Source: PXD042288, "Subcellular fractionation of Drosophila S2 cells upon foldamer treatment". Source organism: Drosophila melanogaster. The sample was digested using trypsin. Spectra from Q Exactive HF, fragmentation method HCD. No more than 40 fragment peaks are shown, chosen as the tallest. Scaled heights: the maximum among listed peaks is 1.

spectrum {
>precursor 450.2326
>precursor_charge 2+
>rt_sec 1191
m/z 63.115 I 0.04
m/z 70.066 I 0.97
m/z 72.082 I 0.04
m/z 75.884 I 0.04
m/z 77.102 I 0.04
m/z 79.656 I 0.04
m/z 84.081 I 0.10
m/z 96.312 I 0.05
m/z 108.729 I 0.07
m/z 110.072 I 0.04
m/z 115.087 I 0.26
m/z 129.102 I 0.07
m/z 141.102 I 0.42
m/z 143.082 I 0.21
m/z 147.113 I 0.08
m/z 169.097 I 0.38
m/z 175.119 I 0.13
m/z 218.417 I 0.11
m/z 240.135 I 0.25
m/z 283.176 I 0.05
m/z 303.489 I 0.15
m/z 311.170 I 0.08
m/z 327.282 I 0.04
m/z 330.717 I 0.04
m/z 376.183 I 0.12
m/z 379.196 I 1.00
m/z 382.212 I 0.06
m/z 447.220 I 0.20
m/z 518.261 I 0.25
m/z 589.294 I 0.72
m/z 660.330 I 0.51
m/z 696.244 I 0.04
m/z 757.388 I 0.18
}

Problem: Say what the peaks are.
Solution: y1 147.113, y4 376.183, y5 447.220, y6 518.261, y7 589.294, y8 660.330, y9 757.388, y9++ 379.196, b2 143.082, b3 240.135, b4 311.170, b5 382.212, y1-H2O 129.102, a2 115.087, a4 283.176, int(AP-CO) 141.102, int(AP) 169.097, immonium P 70.066, immonium K-NH3 84.081

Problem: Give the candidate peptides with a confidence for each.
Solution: AAPAAAAGGDK, confident

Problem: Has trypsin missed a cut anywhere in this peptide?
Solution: There are none.